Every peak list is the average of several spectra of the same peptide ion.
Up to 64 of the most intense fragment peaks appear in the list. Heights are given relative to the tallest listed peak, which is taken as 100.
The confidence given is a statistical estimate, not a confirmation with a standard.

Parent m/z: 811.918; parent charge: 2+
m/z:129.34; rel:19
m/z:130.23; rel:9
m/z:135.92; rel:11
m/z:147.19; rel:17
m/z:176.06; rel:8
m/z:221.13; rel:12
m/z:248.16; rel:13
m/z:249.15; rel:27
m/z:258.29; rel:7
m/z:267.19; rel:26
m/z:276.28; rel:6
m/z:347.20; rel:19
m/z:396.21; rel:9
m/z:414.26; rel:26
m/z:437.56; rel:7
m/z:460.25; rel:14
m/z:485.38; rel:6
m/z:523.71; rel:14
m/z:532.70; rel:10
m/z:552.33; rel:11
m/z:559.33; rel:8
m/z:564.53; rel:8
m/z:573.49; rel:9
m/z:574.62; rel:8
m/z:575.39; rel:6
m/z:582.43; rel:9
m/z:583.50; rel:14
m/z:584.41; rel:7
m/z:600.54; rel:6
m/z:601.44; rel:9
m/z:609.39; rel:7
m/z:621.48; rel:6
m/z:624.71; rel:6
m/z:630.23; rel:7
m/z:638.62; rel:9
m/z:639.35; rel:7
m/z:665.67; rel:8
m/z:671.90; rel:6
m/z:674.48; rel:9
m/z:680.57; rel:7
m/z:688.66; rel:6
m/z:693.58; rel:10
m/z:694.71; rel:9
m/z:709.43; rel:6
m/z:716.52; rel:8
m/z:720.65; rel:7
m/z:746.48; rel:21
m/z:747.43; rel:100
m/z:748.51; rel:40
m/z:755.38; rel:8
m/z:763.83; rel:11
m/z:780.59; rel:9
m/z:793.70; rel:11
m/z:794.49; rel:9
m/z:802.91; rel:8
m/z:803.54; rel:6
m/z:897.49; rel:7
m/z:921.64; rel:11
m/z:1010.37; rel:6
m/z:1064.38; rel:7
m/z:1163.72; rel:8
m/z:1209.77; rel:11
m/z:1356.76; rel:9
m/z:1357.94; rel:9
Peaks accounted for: {"y1 +K": 147.19, "y2 +T": 248.16, "y3 +V": 347.20, "y5 +VI": 559.33, "y8 +PHQ": 921.64, "y11 +SSN": 1209.77, "y12 +F": 1356.76, "y13++ +H": 747.43, "b2 +EH": 267.19, "b3 +F": 414.26, "b9": 1064.38, "b10 +V": 1163.72, "b10++": 582.43, "b2-H2O": 249.15, "b3-H2O": 396.21, "parent-H2O++": 802.91, "y12 iso1": 1357.94}
Proposed peptides:
1. EHFSSNPHQVIVTK (confidence 99%)
Bonds covered: 9 of 13; Residues whose order the peaks leave open: S4-N6, P7-Q9

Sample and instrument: Source species: Zea mays. Frag. method: HCD. Fragments were measured at unit resolution, so match them within 0.5 m/z.